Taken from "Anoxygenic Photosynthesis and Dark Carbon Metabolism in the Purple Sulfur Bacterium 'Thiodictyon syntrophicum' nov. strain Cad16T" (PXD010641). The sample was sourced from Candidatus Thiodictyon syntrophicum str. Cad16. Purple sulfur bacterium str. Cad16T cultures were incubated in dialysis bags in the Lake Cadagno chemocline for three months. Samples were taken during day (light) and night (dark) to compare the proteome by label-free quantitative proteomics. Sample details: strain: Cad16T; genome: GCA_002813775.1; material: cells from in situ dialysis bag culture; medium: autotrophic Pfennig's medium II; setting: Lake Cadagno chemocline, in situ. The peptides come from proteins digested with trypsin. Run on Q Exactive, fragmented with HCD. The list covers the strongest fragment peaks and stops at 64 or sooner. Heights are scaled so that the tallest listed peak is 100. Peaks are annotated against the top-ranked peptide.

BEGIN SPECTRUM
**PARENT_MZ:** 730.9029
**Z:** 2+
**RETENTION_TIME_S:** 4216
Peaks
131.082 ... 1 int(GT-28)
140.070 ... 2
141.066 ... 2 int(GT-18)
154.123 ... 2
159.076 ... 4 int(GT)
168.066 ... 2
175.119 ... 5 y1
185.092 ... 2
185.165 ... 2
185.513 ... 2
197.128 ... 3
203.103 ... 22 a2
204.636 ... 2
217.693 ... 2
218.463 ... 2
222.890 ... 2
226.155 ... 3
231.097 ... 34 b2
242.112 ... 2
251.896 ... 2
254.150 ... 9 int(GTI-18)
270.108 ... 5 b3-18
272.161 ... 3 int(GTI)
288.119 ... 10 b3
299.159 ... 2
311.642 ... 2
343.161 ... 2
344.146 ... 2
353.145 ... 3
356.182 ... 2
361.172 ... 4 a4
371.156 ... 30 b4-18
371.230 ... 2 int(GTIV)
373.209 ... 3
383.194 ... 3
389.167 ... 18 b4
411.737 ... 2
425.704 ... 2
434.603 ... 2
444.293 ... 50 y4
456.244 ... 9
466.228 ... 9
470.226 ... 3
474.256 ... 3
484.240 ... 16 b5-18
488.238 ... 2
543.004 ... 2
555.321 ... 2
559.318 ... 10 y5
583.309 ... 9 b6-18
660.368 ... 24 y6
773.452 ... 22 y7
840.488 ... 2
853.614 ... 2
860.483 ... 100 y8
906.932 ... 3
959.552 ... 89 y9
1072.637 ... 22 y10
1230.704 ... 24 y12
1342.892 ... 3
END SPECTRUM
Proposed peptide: TEGTIVSITDGIVR (prob. 99%)
Modified residues: none
Intensity explained: 84%
Bond coverage: 10 of 13
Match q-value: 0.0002
Organism: Candidatus Thiodictyon
Order taken from the database: T1-E2, G11-V13